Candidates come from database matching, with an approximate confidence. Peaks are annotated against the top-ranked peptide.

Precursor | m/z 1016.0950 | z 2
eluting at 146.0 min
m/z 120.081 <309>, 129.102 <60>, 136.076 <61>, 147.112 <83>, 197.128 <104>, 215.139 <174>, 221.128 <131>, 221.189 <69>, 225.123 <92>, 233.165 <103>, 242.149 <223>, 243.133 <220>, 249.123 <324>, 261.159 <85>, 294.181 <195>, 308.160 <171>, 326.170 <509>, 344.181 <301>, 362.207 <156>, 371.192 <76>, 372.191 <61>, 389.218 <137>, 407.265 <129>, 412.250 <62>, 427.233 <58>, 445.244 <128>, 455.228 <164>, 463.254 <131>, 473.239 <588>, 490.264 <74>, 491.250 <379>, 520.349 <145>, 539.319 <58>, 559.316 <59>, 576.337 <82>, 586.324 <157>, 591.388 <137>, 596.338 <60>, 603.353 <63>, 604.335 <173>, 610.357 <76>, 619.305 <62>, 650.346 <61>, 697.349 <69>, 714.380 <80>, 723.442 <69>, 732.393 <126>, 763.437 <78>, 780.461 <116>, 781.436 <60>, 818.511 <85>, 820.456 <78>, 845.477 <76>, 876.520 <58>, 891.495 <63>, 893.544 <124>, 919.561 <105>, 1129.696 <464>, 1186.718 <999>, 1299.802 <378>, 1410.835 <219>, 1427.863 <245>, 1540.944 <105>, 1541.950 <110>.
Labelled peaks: y1+ +K = 147.112; y2+ +F = 294.181; y3+ +L = 407.265; y4+ +L = 520.349; y5+ +A = 591.388; y7+ +NL = 818.511; y8+ +T = 919.561; y10+ +PL = 1129.696; y11+ +G = 1186.718; y12+ +L = 1299.802; y13+ +Q = 1427.863; y14+ +I = 1540.944; b2+ +EI = 243.133; b3+ +T = 344.181; b4+ +F = 491.250; b5+ +I = 604.335; b6+ +Q = 732.393; b7+ +L = 845.477; y1-H2O+ = 129.102; y13-NH3+ = 1410.835; b2-H2O+ = 225.123; b3-H2O+ = 326.170; b4-H2O+ = 473.239; b5-H2O+ = 586.324; b6-H2O+ = 714.380; a2+ = 215.139; a4+ = 463.254; a5+ = 576.337; internal-TF-CO = 221.128; internal-FI-CO = 233.165; internal-IQ = 242.149; internal-TF = 249.123; internal-FI = 261.159; internal-ITF = 362.207; internal-FIQ = 389.218; internal-TFIQ = 490.264; internal-PLTNL = 539.319; internal-PLTNLA = 610.357; Imm-F = 120.081; y14+ isotope = 1541.950
Best match: EITFIQLGPLTNLALLFK, 99%
Mods: none | Calculated mass: 2030.1816 Da | Precursor error: -3.0 ppm | Share of listed intensity explained: 81% | Backbone bonds with an ion: 14 of 17 | Residues the ladder does not order: E1-I2, P9-L10, N12-L13

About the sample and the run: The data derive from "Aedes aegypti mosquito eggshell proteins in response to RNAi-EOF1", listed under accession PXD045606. Sample: Aedes aegypti aegypti. Conditions of this sample: material: eggshell from mature ovarian follicles; extract: 6 M guanidine hydrochloride extraction, gel band; time: 4 days after blood meal. Protease for the digest: trypsin. Spectra were acquired on Q Exactive Plus.